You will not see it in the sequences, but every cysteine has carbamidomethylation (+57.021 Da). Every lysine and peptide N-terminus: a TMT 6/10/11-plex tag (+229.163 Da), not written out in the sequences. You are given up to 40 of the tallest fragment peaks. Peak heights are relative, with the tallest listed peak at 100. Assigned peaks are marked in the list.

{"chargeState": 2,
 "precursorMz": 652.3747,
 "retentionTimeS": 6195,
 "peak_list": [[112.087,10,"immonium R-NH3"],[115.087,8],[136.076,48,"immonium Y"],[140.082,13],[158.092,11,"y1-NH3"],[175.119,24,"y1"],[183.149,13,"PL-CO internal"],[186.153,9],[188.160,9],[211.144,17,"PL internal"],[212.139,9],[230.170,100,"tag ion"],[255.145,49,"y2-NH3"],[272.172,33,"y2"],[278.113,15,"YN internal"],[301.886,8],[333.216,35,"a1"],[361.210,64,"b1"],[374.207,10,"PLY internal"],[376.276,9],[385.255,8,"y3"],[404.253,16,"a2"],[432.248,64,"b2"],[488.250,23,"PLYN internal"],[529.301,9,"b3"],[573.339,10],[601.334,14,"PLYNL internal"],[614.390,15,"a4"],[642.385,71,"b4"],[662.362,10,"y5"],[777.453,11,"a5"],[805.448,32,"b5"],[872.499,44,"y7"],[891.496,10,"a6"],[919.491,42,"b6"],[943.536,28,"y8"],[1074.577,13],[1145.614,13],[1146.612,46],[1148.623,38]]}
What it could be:
#1 MAPLYNLPR (99%)
Modifications: only the fixed ones; Chemical formula: C57[13C]4H99N14[15N]O14S; Mass error: +2.1 ppm; Bond coverage: 8 of 8

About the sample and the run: Sampled organism(s): Mus musculus. The sample: material: heart; mixed conditions: sexes and strains or genotypes in one TMT set; fraction: 3. The protease used was trypsin. Acquisition details: instrument Q Exactive HF, fragmentation HCD.